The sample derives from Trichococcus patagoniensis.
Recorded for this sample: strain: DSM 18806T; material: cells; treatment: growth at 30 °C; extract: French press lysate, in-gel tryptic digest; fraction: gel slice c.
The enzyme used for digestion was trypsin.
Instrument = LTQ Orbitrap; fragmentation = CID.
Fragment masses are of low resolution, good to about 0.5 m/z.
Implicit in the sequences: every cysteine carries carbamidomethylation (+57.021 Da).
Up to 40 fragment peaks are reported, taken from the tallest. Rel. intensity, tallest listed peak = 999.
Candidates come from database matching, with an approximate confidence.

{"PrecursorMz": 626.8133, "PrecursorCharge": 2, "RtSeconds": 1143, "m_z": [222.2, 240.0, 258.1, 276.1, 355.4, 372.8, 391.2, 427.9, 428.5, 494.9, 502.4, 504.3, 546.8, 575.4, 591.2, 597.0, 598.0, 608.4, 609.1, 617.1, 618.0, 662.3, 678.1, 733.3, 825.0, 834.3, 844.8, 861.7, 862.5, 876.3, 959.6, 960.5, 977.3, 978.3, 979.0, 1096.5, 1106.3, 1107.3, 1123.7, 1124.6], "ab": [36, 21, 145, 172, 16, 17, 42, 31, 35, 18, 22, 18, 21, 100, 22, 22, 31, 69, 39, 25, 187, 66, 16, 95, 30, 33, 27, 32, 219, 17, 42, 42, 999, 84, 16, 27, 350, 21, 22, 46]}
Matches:
#1 RTGIFSAEDEK, 0.99
Molecular formula: C53H85N15O20
Intensity explained: 80%
Backbone bonds with an ion: 8 of 10
Residues the ladder does not order: G3-F5
Matched peaks:
276.1 y2 +EK
391.2 y3 +D
591.2 y5 +AE
1096.5 y10
258.1 b2 +RT
575.4 b5 +GIF
662.3 b6 +S
733.3 b7 +A
862.5 b8 +E
977.3 b9 +D
1106.3 b10 +E
240.0 b2-H2O
959.6 b9-H2O
834.3 a8
618.0 precursor-H2O++
978.3 b9 isotope
1107.3 b10 isotope